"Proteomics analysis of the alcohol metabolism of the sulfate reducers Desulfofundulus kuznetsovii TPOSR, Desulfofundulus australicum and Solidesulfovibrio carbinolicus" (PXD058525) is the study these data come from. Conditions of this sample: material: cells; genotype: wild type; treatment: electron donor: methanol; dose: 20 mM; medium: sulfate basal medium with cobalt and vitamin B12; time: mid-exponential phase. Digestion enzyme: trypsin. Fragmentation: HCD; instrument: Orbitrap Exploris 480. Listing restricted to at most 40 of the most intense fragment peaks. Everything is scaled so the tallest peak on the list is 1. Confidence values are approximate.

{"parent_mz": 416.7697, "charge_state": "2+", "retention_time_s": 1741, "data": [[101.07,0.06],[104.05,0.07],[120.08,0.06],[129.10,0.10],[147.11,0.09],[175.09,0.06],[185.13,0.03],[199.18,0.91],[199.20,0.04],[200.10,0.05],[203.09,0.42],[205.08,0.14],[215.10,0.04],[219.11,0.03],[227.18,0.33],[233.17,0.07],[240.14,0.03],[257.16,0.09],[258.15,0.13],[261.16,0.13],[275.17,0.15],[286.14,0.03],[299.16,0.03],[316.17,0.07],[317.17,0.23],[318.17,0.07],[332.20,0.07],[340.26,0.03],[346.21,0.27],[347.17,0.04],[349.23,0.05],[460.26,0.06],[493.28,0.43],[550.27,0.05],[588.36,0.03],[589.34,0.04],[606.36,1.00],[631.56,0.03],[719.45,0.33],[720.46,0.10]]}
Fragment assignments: 147.11 y1; 275.17 y2; 346.21 y3; 493.28 y4; 606.36 y5; 719.45 y6; 227.18 b2; 340.26 b3; 129.10 y1-H2O; 257.16 y2-H2O; 258.15 y2-NH3; 589.34 y5-NH3; 199.18 a2; 200.10 internal AQ; 219.11 internal FA; 233.17 internal LF-CO; 261.16 internal LF; 332.20 internal LFA; 460.26 internal LFAQ; 101.07 Imm-Q; 120.08 Imm-F
Rank 1: LLLFAQK
Estimated probability: 99%
Modified residues: none; Elemental formula: C41H69N9O9; Precursor mass error: +3.6 ppm; Intensity explained: 74%; Backbone bonds with an ion: 6 of 6; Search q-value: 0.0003; Neutral mass: 831.525 Da; Order not shown by the fragments: none